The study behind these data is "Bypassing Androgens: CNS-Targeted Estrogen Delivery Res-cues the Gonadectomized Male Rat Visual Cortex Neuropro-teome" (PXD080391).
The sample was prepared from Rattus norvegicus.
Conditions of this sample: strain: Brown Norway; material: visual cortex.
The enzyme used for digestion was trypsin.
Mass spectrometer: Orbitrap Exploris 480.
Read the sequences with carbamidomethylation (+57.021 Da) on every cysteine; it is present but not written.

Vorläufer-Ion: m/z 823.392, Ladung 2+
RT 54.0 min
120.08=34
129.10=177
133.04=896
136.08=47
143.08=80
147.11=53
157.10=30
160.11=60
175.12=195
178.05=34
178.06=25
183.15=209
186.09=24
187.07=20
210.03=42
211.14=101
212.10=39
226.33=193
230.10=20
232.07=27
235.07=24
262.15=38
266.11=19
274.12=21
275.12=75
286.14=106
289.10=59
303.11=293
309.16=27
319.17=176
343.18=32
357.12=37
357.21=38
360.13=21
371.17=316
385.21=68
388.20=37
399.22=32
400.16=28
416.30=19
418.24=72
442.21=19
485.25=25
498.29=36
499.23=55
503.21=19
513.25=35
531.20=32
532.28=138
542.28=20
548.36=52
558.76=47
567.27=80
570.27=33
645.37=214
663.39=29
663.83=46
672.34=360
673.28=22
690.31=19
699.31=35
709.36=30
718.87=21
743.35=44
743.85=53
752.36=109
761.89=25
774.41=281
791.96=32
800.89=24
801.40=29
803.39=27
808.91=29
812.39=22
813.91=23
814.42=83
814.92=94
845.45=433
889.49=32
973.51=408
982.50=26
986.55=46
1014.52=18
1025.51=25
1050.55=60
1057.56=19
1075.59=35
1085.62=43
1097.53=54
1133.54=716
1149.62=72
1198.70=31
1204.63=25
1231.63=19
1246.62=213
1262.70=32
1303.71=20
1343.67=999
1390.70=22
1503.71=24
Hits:
1. AACPLCQAELNVGSR, 99%
Intensity explained: 76%
Bonds covered: 13 of 14
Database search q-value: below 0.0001
Taxon: Rattus norvegicus
Stretches of unproven order: none
Interpreted peaks: 129.10 (internal-VG-28), 133.04 (imm. C(cam)), 143.08 (b2), 157.10 (internal-VG), 175.12 (y1), 183.15 (internal-PL-28), 211.14 (internal-PL), 232.07 (internal-AC), 262.15 (y2), 274.12 (internal-LC), 275.12 (a3), 289.10 (internal-CQ), 303.11 (b3), 319.17 (y3), 360.13 (internal-CQA), 371.17 (internal-CPL), 400.16 (b4), 418.24 (y4), 442.21 (internal-ACPL), 485.25 (a5), 499.23 (internal-PLCQ), 513.25 (b5), 531.20 (internal-CPLC), 532.28 (y5), 558.76 (y10-17(2+)), 567.27 (y10(2+)), 570.27 (internal-PLCQA), 645.37 (y6), 663.83 (y12-17(2+)), 672.34 (y12(2+)), 673.28 (b6), 699.31 (internal-PLCQAE), 743.35 (y13-18(2+)), 743.85 (y13-17(2+)), 752.36 (y13(2+)), 774.41 (y7), 845.45 (y8), 973.51 (y9), 1133.54 (y10), 1246.62 (y11), 1343.67 (y12), 1503.71 (y13)